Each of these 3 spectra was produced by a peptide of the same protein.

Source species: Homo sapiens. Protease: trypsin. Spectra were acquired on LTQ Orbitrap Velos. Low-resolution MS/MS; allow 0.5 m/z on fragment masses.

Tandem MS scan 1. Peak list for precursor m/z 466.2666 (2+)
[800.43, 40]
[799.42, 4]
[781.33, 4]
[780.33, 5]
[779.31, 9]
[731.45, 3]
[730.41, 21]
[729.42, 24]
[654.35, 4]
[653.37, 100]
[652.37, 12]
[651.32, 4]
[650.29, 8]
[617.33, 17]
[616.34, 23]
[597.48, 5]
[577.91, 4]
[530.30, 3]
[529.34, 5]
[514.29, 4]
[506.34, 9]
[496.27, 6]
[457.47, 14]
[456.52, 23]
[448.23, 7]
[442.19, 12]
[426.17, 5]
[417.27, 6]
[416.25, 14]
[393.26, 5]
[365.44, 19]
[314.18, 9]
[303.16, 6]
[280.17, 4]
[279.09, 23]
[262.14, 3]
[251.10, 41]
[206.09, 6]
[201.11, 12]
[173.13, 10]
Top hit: MFFLIEK(+4.03) (prob. 0.99)
Assignments: 280.17 y2, 393.26 y3, 506.34 y4, 653.37 y5, 800.43 y6, 279.09 b2, 426.17 b3, 652.37 b5, 781.33 b6, 262.14 y2-18, 251.10 a2, 654.35 y5 isotope

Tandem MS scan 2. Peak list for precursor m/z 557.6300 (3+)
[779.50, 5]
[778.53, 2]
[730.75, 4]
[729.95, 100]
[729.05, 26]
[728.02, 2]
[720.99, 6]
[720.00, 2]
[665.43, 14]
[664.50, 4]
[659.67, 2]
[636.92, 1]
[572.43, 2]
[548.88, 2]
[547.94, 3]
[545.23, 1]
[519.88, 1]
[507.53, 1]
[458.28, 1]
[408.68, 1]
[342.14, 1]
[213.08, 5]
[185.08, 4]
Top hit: LVEGEEVVR(+6.02)ENETR(+6.02) (prob. 0.99)
Assignments: 665.43 y11^2, 729.95 y12^2, 779.50 y13^2, 213.08 b2, 720.99 y12-18^2, 185.08 a2

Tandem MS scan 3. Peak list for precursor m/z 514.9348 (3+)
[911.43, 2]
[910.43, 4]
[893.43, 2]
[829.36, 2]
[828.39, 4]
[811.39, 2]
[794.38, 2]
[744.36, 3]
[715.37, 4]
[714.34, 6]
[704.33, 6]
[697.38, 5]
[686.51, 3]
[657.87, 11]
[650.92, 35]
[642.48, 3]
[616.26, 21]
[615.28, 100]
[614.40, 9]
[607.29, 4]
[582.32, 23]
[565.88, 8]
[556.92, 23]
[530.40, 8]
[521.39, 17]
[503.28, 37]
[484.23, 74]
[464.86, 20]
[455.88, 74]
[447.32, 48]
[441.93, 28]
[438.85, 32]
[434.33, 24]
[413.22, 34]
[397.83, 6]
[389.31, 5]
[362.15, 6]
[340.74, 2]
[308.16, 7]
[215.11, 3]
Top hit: EIHK(+8.01)AQNVMAGNGR(+10.01) (prob. 0.99)
Assignments: 413.22 y4, 484.23 y5, 615.28 y6, 308.16 y6^2, 714.34 y7, 828.39 y8, 582.32 y11^2, 650.92 y12^2, 434.33 y12^3, 464.86 b8^2, 530.40 b9^2, 565.88 b10^2, 362.15 b3-18, 910.43 b8-18, 455.88 b8-18^2, 521.39 b9-18^2, 556.92 b10-18^2, 215.11 a2, 616.26 y6 isotope, 911.43 b8-18 isotope

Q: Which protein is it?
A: Interferon-induced GTP-binding protein Mx2 (MX2, P20592).

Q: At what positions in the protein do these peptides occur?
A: EIHKAQNVMAGNGR (189-202), MFFLIEK (419-425), LVEGEEVVRENETR (436-449).

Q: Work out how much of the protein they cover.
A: Sequence coverage: 35/715 residues, 5%.